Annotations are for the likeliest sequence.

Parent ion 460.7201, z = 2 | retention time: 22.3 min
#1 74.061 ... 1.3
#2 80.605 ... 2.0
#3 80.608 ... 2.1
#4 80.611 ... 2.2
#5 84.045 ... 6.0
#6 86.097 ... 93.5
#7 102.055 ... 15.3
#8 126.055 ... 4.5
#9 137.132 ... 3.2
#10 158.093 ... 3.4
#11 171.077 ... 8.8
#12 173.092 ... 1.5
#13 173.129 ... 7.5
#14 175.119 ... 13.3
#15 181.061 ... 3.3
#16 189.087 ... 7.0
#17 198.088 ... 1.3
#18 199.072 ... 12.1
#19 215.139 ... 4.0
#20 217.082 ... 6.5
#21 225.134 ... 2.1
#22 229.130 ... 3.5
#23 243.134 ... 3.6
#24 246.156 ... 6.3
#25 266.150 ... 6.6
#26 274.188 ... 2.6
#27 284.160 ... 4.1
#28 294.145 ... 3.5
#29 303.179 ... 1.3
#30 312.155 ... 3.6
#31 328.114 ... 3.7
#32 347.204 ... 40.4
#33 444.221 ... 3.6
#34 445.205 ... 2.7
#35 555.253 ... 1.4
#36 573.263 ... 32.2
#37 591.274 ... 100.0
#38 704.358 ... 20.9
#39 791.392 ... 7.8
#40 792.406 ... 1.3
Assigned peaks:
| m/z | ion |
|---|---|
| 175.119 | y1 |
| 246.156 | y2 |
| 347.204 | y3 |
| 591.274 | y5 |
| 704.358 | y6 |
| 791.392 | y7 |
| 217.082 | b2 |
| 158.093 | y1-NH3 |
| 229.130 | y2-NH3 |
| 444.221 | y4-H2O |
| 445.205 | y4-NH3 |
| 573.263 | y5-H2O |
| 199.072 | b2-H2O |
| 312.155 | b3-H2O |
| 102.055 | a1 |
| 189.087 | a2 |
| 173.092 | internal-TA |
| 215.139 | internal-IE-CO |
| 243.134 | internal-IE |
| 74.061 | immonium T |
| 84.045 | immonium E-H2O |
| 86.097 | immonium L/I |
Leading candidate: ESIEDTAR
Posterior probability: 0.99
Modifications: none
Chemical formula: C36H61N11O17
Precursor error: +1.0 ppm
Bonds covered: 6 of 7
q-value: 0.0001
Precursor neutral mass: 919.426 Da
Residues whose order the peaks leave open: E4-D5

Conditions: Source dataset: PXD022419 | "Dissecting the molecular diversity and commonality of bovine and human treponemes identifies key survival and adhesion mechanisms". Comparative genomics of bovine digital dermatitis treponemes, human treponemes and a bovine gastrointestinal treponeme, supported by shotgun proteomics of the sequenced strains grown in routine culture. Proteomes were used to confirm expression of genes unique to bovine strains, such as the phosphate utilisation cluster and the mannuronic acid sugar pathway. Recorded for this sample: organism: Treponema phagedenis; material: cell pellet. The peptides come from proteins digested with trypsin. Measurements were performed with Q Exactive as the instrument.